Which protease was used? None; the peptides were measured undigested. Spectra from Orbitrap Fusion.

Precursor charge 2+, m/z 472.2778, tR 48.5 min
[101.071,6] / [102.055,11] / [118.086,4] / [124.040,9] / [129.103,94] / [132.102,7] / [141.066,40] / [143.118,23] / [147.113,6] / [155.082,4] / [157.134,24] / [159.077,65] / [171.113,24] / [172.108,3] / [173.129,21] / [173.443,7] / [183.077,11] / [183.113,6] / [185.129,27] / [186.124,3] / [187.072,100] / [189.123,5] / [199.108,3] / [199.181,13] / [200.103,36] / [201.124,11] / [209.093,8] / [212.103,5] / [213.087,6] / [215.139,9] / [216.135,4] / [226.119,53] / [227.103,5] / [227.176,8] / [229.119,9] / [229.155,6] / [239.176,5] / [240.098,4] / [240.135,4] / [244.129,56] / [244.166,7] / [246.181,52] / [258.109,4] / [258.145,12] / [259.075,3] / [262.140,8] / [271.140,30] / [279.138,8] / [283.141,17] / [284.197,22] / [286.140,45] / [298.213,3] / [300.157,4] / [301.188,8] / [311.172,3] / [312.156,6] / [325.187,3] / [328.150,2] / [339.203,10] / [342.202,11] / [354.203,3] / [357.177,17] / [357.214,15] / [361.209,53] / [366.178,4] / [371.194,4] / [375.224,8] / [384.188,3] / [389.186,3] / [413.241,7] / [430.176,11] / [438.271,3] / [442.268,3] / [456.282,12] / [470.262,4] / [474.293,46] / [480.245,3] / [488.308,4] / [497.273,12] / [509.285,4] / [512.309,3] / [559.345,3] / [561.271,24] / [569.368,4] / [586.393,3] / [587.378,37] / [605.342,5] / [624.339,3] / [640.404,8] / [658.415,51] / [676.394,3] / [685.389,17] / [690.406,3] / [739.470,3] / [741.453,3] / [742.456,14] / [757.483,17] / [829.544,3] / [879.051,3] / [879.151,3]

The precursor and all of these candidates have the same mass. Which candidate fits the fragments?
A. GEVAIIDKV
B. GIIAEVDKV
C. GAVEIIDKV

Select A (GEVAIIDKV).

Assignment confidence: 0.99
Matched peaks:
mz,ion
102.055,immonium E
118.086,y1
159.077,a2
187.072,b2
229.155,y2-17
246.181,y2
258.145,a3
284.197,int(VAI)
286.140,b3
298.213,int(AII)
300.157,int(EVA)
342.202,int(IID)
357.177,b4
357.214,int(IDK)
361.209,y3
413.241,int(EVAI)
442.268,a5
456.282,y4-18
470.262,b5
474.293,y4
569.368,y5-18
587.378,y5
640.404,y6-18
658.415,y6
739.470,y7-18
757.483,y7